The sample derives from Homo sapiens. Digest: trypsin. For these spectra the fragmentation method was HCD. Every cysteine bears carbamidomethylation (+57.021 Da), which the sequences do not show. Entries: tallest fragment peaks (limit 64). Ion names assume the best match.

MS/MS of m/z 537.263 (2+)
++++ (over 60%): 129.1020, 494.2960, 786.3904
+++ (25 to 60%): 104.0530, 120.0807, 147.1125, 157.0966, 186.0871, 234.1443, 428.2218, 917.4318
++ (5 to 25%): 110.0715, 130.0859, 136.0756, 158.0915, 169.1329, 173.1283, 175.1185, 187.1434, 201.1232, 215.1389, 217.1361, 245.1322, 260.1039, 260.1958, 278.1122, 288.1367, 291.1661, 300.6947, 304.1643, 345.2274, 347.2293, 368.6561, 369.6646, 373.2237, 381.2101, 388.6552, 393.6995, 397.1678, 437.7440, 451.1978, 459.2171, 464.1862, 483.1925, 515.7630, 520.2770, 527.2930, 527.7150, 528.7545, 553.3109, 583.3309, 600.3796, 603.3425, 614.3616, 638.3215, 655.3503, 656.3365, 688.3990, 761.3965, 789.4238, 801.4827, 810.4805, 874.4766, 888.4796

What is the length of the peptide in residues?
It contains 9 residues.

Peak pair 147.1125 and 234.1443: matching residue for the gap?
A residue mass of 87.0320, that of serine (S), matches the observed gap of 87.0318.

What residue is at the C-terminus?
Lysine, i.e. K.

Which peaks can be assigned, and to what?
| m/z | ion |
|---|---|
| 147.1125 | y1 +K |
| 234.1443 | y2 +S |
| 291.1661 | y3 +G |
| 428.2218 | y4 +H |
| 527.2930 | y5 +V |
| 655.3503 | y6 +Q |
| 786.3904 | y7 +M |
| 393.6995 | y7++ |
| 917.4318 | y8 +M |
| 459.2171 | y8++ |
| 157.0966 | b1 +(+43.01)-I |
| 288.1367 | b2 +M |
| 130.0859 | y1-NH3 |
| 638.3215 | y6-NH3 |
| 129.1020 | a1 |
| 528.7545 | precursor-NH3++ |
| 260.1039 | internal MQ |
| 104.0530 | M immonium |
| 110.0715 | H immonium |

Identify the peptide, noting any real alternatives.
* (+43.01)-IMMQVHGSK 99%

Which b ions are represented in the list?
b1 and b2.

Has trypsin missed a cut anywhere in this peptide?
None.

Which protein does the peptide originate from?
Mitochondrial adenyl nucleotide antiporter SLC25A24 (SLC25A24, Q6NUK1), residues 220 to 228.

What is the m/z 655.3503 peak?
The ion y6 gives the peak at m/z 655.3503; it corresponds to the last 6 residues (QVHGSK), charge 1+.